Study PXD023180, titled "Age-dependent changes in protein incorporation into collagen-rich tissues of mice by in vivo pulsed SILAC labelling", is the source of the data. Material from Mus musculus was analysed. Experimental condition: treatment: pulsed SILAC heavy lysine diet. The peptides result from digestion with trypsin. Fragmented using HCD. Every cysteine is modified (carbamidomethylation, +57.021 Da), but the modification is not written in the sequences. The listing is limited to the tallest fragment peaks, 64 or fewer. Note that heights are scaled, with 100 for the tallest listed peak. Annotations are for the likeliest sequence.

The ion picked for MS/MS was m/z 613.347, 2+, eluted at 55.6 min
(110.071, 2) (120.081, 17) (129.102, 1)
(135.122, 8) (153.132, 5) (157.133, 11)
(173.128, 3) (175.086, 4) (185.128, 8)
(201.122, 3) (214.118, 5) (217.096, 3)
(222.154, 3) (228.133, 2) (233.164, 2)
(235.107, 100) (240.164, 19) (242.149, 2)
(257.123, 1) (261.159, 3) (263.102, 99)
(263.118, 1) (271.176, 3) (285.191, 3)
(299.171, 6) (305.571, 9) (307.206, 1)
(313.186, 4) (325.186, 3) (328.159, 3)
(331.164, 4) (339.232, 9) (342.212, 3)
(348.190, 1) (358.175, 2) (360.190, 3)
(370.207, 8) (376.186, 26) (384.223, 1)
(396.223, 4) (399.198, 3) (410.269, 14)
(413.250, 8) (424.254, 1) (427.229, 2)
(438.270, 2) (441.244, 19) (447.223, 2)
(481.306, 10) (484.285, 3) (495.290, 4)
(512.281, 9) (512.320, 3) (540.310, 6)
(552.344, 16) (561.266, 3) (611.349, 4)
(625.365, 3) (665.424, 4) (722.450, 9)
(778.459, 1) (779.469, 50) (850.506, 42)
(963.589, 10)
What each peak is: 153.132 y1 +K[Label:13C(6)], 240.164 y2 +S, 339.232 y3 +V, 410.269 y4 +A, 481.306 y5 +A, 552.344 y6 +A, 665.424 y7 +I, 722.450 y8 +G, 779.469 y9 +G, 850.506 y10 +A, 963.589 y11 +L, 263.102 b2 +DF, 376.186 b3 +L, 447.223 b4 +A, 561.266 b6 +GG, 135.122 y1-H2O, 222.154 y2-H2O, 358.175 b3-H2O, 235.107 a2, 348.190 a3, 157.133 int LA-CO, 185.128 int LA, 214.118 int AAA, 228.133 int GGI, 233.164 int FL-CO, 242.149 int LAG, 261.159 int FL, 299.171 int LAGG, 313.186 int GIAA, 120.081 Imm-F
Best candidate: DFLAGGIAAAVSK[Label:13C(6)], probability 0.99
Modified residues: a heavy SILAC label on K13; Molecular formula: C49[13C]6H90N14O17; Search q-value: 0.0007; Organism: Mus musculus; Neutral mass: 1224.679 Da